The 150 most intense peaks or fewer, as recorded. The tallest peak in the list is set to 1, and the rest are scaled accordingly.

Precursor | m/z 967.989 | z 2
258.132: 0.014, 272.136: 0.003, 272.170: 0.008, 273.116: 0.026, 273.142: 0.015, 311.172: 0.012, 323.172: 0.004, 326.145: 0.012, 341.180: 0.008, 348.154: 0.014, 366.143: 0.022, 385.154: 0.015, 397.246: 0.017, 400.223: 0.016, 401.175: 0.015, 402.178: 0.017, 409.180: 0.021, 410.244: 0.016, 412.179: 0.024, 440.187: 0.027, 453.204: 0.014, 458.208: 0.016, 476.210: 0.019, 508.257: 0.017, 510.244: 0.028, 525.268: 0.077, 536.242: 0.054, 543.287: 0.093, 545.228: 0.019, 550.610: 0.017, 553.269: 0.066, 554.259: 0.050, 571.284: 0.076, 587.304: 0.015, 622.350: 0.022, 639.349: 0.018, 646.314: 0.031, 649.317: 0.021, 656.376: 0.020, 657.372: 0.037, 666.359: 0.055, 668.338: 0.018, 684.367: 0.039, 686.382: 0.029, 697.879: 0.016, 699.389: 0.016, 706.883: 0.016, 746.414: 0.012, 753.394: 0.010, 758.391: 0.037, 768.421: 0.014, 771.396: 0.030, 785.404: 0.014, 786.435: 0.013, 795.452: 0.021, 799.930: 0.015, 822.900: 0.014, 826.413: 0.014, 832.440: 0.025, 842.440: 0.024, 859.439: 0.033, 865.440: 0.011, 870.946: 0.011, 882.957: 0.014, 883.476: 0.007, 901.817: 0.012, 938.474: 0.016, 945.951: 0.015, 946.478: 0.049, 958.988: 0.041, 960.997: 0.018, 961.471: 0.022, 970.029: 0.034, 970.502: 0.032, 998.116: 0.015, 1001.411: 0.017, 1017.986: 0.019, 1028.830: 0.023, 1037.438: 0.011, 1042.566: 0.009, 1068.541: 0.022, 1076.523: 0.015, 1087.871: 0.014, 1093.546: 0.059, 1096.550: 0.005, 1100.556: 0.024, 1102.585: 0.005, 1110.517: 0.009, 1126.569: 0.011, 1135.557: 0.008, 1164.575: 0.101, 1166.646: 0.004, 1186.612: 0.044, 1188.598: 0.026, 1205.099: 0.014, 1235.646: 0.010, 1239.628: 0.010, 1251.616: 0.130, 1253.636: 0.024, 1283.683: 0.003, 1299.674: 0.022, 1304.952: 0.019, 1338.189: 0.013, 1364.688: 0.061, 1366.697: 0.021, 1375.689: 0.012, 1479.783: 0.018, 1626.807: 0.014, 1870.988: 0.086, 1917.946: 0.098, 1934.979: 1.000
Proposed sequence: GNTQGIISAFSTIM(ox)SVHR 98%
PTMs: oxidation on M14
Theoretical neutral mass: 1933.9680 Da
Share of listed intensity explained: 55%
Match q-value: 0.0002
Protein: ATP synthase peripheral stalk subunit OSCP, mitochondrial (Atp5po, Q9DB20)
Precursor neutral mass: 1933.963 Da
Peptide ends: one end was not made by the enzyme
Residues the ladder does not order: G1-T3, I13-R18
Labelled peaks:
b3 273.116
b4 401.175
b5-H2O 440.187
b5 458.208
a6 543.287
b6-H2O 553.269
b6-NH3 554.259
b6 571.284
b7-H2O 666.359
b7 684.367
b8-H2O 753.394
y6 758.391
b8 771.396
b9 842.440
y7 859.439
y8 946.478
p-H2O++ 958.988
b11 1076.523
y9 1093.546
y10 1164.575
y11 1251.616
y12 1364.688
p 1934.979

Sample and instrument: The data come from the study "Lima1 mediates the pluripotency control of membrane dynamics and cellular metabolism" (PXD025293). The sample was sourced from Mus musculus. Sample details: treatment: proximity-dependent biotinylation of Lima1 interactors; extract: anti-biotin antibody enrichment of biotinylated peptides. Protease: trypsin. Mass spectrometer used: timsTOF Pro. Charge deconvolution was applied to those fragments whose charge was readable.